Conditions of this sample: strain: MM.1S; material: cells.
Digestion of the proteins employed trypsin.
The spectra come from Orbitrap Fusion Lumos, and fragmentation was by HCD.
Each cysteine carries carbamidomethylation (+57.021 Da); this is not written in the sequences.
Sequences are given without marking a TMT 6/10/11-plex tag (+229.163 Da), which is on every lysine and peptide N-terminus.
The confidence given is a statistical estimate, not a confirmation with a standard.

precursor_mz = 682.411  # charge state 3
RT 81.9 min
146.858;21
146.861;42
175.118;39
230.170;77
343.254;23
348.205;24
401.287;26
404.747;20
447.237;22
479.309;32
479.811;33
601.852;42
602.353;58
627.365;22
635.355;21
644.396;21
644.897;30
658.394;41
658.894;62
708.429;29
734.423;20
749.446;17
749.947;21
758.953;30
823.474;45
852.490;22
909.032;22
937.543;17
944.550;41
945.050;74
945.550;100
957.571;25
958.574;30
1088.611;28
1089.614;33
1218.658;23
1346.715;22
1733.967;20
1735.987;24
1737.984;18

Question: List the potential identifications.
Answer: LKQEMGGIVTELIR (confidence 99%)

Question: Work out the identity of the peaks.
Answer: y1 = 175.118; whole tag = 230.170; b1 = 343.254; y3 = 401.287; b4^2 = 479.309; b4^2 iso1 = 479.811; b7^2 = 601.852; b7^2 iso1 = 602.353; b8^2 = 658.394; b8^2 iso1 = 658.894; b10-H2O^2 = 749.446; b10-H2O^2 iso1 = 749.947; y9 = 957.571; y9 iso1 = 958.574

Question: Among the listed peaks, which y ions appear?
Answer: y1, y3 and y9.

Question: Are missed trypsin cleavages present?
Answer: It contains 1, located after K2.